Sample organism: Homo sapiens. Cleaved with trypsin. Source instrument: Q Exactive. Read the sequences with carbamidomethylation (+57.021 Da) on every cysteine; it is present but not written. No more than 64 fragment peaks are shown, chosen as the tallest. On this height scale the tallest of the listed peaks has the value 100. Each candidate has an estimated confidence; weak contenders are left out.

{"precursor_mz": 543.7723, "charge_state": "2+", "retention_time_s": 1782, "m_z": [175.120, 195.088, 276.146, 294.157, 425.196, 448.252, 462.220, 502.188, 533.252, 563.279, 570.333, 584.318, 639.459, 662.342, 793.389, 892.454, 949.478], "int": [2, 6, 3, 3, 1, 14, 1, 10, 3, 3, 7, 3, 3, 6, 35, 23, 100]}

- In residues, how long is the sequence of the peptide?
  It contains 10 residues.

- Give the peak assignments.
  * 175.120 = y(1)
* 448.252 = y(4)
* 563.279 = y(5)
* 662.342 = y(6)
* 793.389 = y(7)
* 892.454 = y(8)
* 949.478 = y(9)
* 195.088 = b(2)
* 294.157 = b(3)
* 425.196 = b(4)
* 276.146 = b(3)-H2O

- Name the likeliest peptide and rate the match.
  HGVMVDATTR
P(correct): 99%

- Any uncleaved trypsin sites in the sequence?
  Zero missed sites.

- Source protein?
  Ankyrin-1 (ANK1, P16157), residues 690 to 699.

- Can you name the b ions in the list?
  b2, b3 and b4.